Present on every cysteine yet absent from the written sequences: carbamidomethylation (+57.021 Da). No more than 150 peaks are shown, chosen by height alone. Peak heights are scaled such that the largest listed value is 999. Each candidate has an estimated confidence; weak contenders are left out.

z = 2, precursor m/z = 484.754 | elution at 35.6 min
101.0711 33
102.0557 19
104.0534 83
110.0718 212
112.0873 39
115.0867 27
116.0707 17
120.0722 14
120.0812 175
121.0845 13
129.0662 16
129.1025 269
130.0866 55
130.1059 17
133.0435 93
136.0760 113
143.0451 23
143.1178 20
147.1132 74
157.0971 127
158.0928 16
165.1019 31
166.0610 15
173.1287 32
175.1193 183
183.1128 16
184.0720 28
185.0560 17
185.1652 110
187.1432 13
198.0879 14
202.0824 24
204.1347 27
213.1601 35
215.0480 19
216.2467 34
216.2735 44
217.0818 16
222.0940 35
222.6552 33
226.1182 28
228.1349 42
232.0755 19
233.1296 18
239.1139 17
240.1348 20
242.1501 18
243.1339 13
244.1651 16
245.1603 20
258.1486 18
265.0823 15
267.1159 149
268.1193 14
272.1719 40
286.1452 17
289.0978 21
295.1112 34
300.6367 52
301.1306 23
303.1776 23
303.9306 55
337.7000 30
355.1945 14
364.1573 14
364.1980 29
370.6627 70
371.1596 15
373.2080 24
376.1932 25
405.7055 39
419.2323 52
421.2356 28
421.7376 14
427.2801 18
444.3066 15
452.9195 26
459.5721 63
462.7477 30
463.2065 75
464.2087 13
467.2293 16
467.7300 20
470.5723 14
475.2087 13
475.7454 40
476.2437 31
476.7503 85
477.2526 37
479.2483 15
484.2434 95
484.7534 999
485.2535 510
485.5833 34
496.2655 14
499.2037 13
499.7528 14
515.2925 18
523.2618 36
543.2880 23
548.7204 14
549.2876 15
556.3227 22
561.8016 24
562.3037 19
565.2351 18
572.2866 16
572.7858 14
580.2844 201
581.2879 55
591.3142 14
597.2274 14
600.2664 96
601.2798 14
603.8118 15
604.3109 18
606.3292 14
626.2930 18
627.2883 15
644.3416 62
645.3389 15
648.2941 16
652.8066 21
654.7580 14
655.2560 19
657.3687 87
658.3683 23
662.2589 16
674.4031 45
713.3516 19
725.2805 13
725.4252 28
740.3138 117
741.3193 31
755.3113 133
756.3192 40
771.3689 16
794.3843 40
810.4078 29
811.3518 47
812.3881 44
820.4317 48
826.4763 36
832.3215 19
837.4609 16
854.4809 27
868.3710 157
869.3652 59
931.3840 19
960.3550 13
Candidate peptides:
1) MYTELRR, 75%
Fragment assignments:
mz,ion
175.12,y1
444.31,y3
674.40,y5
337.70,y5²⁺
837.46,y6
419.23,y6²⁺
295.11,b2
794.38,b6
158.09,y1-NH3
427.28,y3-NH3
556.32,y4-NH3
657.37,y5-NH3
820.43,y6-NH3
267.12,a2
475.75,precursor-H2O²⁺
484.75,precursor²⁺
102.06,immonium E
104.05,immonium M
112.09,immonium R-NH3
136.08,immonium Y
268.12,a2+i
476.24,precursor-H2O²⁺+i
485.25,precursor²⁺+i
658.37,y5-NH3+i
Probably mixed in: VGACGFNSR/2 at m/z 484.22, with b2 157.10, b3 228.13, y3 376.19, y4 523.26, y5 580.28, y6 740.31, y7 811.35, y8 868.37

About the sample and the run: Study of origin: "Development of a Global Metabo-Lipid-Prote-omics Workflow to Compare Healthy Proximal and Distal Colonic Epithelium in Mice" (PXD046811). The sample comes from Mus musculus. Recorded for this sample: genotype: wild type; health: healthy. The proteins were cleaved with trypsin. Mass spectrometer: Q Exactive HF-X. Fragmentation method: HCD.